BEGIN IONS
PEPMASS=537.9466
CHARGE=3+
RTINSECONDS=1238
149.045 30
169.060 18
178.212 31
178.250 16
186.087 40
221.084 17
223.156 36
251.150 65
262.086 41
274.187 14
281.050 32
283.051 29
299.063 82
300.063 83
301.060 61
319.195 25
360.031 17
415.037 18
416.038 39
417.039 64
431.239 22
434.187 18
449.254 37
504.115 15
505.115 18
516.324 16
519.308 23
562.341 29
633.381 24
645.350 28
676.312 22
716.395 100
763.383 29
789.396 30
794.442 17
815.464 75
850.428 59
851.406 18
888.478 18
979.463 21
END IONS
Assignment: HIPTIAESDETVATK (near certain, 99%)
PTMs: none | Formula: C69H114N18O26 | Monoisotopic mass: 1610.8152 Da | Precursor mass error: +1.7 ppm | Intensity explained: 27% | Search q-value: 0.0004
Peak labels:
- 223.156: a2
- 251.150: b2
- 319.195: y3
- 431.239: b4-18
- 449.254: b4
- 519.308: y5
- 562.341: b5
- 633.381: b6
- 763.383: y7
- 850.428: y8
- 979.463: y9

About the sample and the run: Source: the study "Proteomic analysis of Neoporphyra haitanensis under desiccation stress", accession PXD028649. The sample was obtained from Pyropia haitanensis. Experimental condition: material: thalli; treatment: desiccation to 5% relative water content. Digestion of the proteins employed trypsin. Precursors were fragmented using HCD; instrument: Orbitrap Fusion Lumos.